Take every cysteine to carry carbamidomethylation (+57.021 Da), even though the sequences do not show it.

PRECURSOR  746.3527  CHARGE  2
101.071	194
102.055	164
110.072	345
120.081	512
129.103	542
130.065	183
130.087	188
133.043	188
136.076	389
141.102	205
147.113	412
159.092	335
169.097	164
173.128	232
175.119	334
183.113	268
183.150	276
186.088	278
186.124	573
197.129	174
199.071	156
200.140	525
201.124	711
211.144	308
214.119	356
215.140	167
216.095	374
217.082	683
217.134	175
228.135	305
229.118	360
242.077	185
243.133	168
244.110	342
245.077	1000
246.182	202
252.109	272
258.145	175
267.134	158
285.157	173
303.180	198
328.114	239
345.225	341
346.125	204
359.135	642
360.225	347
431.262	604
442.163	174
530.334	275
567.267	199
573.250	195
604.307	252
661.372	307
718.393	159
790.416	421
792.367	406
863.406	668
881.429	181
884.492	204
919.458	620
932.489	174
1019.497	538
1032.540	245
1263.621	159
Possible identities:
* DETNLEEMVANVK (very strong, 99%)
Elemental formula: C61H102N16O25S; Monoisotopic mass: 1490.6923 Da; Mass error: -1.0 ppm; Cleavages seen: 11 of 12; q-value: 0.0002; From protein: Elongation factor 1-beta (EFB1, P32471); Location: 132-144; Observed mass: 1490.691 Da; Order taken from the database: D1-E2
Peak assignments: 102.055 immonium E | 129.103 y1-H2O | 130.087 y1-NH3 | 147.113 y1 | 217.082 a2 | 245.077 b2 | 246.182 y2 | 285.157 internal-VAN | 328.114 b3-H2O | 346.125 b3 | 360.225 y3 | 431.262 y4 | 530.334 y5 | 573.250 b5 | 661.372 y6 | 790.416 y7 | 919.458 y8 | 1032.540 y9

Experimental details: Sampled organism(s): Saccharomyces cerevisiae. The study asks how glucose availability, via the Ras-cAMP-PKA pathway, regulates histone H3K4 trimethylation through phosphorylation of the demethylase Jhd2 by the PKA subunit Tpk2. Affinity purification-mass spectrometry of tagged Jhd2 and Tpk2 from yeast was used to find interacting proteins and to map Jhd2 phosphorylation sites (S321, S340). Conditions of this sample: material: affinity-purified protein complexes from cell lysate; medium: YPD rich medium; time: grown to OD600 1.0; extract: anti-FLAG or IgG bead affinity purification, on-bead trypsin digest. Cleaved with trypsin. How were the spectra acquired? On Q Exactive HF, using HCD.